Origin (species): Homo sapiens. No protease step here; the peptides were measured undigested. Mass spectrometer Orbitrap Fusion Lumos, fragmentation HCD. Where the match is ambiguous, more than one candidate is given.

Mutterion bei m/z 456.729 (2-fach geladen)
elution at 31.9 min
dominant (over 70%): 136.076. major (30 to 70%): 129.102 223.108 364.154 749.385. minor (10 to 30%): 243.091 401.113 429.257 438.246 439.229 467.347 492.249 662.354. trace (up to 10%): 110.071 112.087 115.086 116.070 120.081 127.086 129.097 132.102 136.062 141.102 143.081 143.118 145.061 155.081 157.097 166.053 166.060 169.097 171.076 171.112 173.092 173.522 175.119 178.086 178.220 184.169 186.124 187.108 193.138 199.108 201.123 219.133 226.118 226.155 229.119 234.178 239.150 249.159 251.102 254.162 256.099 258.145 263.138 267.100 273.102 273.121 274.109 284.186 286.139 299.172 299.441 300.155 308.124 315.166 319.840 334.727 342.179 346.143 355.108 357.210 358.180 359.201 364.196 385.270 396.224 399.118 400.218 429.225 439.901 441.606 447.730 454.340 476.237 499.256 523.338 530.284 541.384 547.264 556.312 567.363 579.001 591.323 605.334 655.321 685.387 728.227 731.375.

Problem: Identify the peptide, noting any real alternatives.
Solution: YSGLKPTM[+15.9949] - firm, 99%

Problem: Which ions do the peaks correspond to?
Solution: Y immonium at 136.076, internal-GL-CO at 143.118, internal-SG at 145.061, y1 at 166.053, internal-GL at 171.112, internal-PT at 199.108, a2 at 223.108, internal-KP at 226.155, b2 at 251.102, internal-SGL at 258.145, y2 at 267.100, y3-CH4SO at 300.155, b3 at 308.124, b6-NH3 2+ at 315.166, y3-H2O at 346.143, y3 at 364.154, y4 at 492.249, y5 at 605.334, y6 at 662.354, y7-CH4SO at 685.387, y7-H2O at 731.375, y7 at 749.385

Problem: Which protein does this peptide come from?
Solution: Mitochondrial ornithine transporter 1 (SLC25A15, Q9Y619), residues 266 to 273.

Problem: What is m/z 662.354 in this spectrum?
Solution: The identity of the m/z 662.354 peak is y6: the last 6 residues (GLKPTM), charge 1+.